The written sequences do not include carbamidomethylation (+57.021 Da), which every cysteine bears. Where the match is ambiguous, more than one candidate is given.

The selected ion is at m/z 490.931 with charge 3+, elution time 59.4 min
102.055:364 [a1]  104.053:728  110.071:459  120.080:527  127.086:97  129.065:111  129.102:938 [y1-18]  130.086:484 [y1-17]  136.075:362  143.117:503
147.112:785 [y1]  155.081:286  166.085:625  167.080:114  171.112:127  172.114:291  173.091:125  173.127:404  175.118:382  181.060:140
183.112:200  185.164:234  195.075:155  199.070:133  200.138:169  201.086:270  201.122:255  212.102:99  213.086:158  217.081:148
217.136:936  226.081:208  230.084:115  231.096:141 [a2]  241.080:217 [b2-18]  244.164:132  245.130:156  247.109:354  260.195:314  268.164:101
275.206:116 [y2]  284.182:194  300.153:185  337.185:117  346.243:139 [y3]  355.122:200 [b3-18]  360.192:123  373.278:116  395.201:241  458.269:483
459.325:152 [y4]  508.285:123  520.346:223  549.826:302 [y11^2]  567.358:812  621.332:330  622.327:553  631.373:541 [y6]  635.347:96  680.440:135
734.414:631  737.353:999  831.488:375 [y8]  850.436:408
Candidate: EENPGISIGDIAKK, confident, 99%
Elemental formula: C63H107N17O23
Calculated monoisotopic mass: 1469.7726 Da
Matched intensity: 24%
Precursor neutral mass: 1469.771 Da
Stretches of unproven order: E1-N3, P4-I6, S7-I8, G9-D10
Probable second peptide in the scan: MLDNLGYR/2 at m/z 491.25, with 175.118 -> y1, 245.130 -> b2, 395.201 -> y3, 508.285 -> y4, 622.327 -> y5, 737.353 -> y6, 850.436 -> y7

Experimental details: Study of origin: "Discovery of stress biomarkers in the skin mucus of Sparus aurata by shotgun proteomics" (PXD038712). Taxonomy: Sparus aurata. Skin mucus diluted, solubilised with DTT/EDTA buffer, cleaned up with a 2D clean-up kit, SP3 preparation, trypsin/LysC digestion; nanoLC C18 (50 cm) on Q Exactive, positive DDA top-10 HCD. Sample details: material: skin mucus; treatment: hypoxia. Enzyme used for proteolysis: trypsin. What were the spectra measured on? Q Exactive.